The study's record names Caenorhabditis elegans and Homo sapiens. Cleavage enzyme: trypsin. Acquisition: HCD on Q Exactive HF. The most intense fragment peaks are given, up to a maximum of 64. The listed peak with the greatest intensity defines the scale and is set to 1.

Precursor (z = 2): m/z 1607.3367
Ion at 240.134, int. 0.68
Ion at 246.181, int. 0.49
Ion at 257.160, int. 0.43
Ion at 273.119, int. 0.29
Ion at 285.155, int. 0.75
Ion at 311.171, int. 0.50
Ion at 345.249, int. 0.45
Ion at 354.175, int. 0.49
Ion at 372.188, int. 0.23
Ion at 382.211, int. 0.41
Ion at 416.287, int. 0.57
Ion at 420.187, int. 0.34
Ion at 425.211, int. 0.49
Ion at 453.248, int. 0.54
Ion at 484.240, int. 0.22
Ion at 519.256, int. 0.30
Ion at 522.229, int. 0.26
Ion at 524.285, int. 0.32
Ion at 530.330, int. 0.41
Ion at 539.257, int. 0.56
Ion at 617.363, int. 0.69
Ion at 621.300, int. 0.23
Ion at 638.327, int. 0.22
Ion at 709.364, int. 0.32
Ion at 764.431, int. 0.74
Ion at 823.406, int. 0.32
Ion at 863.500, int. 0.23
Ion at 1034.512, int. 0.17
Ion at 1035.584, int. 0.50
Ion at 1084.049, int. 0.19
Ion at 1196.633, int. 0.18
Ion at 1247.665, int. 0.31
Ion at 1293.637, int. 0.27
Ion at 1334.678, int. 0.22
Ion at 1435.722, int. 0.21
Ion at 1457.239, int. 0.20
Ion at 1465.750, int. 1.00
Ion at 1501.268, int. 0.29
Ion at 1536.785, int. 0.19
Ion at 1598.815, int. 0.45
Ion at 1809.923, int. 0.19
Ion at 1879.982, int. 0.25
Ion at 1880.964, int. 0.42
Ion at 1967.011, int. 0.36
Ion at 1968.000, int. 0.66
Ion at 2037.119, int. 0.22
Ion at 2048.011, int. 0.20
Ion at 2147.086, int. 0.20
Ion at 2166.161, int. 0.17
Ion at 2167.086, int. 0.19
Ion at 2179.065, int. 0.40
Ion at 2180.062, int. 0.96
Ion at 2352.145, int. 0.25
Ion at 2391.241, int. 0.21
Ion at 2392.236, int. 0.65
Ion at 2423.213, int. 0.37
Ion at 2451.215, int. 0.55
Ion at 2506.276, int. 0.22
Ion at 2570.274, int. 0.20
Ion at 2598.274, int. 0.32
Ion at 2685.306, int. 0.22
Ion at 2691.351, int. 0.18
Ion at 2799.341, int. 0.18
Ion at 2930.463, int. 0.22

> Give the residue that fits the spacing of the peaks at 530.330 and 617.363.
With a residue mass of 87.032, serine (S) matches the gap of 87.033.

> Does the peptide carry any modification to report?
No, nothing to report.

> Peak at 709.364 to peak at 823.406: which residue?
gap=114.042; residue=asparagine (N); residue mass=114.043

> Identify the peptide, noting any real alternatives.
1) AAAAPAANANPEELRLTFASPDTAVFSNAVVK	confident

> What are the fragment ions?
240.13 → internal AAP
246.18 → y2
257.16 → a4
273.12 → internal SNA
285.16 → b4
311.17 → internal AAAP
345.25 → y3
354.18 → internal PAAN
372.19 → internal SNAV
382.21 → b5
416.29 → y4
420.19 → internal FSNA
453.25 → b6
484.24 → internal PDTAV
524.29 → b7
530.33 → y5
539.26 → internal PAANAN
617.36 → y6
621.30 → b8-NH3
638.33 → b8
709.36 → b9
764.43 → y7
823.41 → b10
863.50 → y8
1035.58 → y10
1247.67 → y12
1598.82 → parent-NH3^2+
1879.98 → b19
1967.01 → b20
1968.00 → b20 13C
2179.07 → b22
2180.06 → b22 13C
2391.24 → y22

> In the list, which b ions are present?
b4, b5, b6, b7, b8, b9, b10, b19, b20 and b22.

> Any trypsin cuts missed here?
Cleavage did not occur after R15; the total is 1.